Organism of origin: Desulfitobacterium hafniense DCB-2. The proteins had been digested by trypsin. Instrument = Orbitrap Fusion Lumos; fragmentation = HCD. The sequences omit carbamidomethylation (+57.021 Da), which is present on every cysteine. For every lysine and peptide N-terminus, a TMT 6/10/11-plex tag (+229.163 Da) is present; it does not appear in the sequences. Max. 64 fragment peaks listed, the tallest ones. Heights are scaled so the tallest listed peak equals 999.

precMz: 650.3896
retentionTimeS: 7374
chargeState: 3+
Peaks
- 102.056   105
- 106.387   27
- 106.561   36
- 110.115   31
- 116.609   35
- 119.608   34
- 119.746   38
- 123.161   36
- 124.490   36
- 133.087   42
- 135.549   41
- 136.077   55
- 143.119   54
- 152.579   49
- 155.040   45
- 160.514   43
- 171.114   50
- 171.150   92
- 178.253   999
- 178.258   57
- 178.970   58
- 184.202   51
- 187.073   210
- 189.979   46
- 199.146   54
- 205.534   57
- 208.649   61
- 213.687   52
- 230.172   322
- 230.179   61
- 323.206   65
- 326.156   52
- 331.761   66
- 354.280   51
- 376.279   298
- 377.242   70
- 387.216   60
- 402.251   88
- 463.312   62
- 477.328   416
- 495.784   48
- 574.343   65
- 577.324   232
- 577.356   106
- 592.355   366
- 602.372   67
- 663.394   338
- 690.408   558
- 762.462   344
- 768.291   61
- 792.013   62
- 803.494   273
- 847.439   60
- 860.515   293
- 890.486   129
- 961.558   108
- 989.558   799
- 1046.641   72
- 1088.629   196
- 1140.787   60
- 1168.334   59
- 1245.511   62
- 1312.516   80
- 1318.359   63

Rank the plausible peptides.
FAELLGEVVVADTK - almost certain

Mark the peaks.
  376.279 y1 +K
  477.328 y2 +T
  592.355 y3 +D
  663.394 y4 +A
  762.462 y5 +V
  377.242 b1 +F
  577.324 b3 +AE
  690.408 b4 +L
  803.494 b5 +L
  860.515 b6 +G
  989.558 b7 +E
  1088.629 b8 +V
  574.343 y3-H2O
  961.558 a7
  143.119 internal-LG-CO
  171.114 internal-LG
  171.150 internal-VV-CO
  187.073 internal-GE
  199.146 internal-VV
  102.056 Imm-E
  230.172 tag ion